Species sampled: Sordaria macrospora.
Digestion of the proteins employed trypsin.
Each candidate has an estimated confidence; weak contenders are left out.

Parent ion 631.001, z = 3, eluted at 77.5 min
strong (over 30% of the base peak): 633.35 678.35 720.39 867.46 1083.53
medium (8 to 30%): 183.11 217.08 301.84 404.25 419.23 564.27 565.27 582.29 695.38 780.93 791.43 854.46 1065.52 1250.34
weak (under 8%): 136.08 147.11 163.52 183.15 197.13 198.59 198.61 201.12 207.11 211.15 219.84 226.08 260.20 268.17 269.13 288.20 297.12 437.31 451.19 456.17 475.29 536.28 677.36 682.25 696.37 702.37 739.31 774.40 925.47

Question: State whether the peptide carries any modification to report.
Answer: No, none to report.

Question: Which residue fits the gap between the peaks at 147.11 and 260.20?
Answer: Difference 113.09, in line with leucine or isoleucine (L/I) (residue mass 113.08).

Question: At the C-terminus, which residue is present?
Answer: K, lysine.

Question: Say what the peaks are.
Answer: 147.11 [y(1)] | 183.11 [internal LS-H2O] | 201.12 [internal LS] | 217.08 [internal SE] | 226.08 [b(2)-H2O] | 260.20 [y(2)] | 268.17 [internal GPL] | 297.12 [b(3)-H2O] | 404.25 [y(4)] | 437.31 [internal PLIL] | 451.19 [b(5)-H2O] | 475.29 [y(5)] | 564.27 [b(6)-H2O] | 582.29 [b(6)] | 633.35 [y(7)] | 677.36 [b(7)-H2O] | 702.37 [y(8)-H2O] | 720.39 [y(8)] | 791.43 [b(8)-NH3] | 867.46 [y(9)] | 1065.52 [y(11)-H2O] | 1083.53 [y(11)]

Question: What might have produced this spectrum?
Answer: ENAGPLILSEFSGTAGSLK (0.99)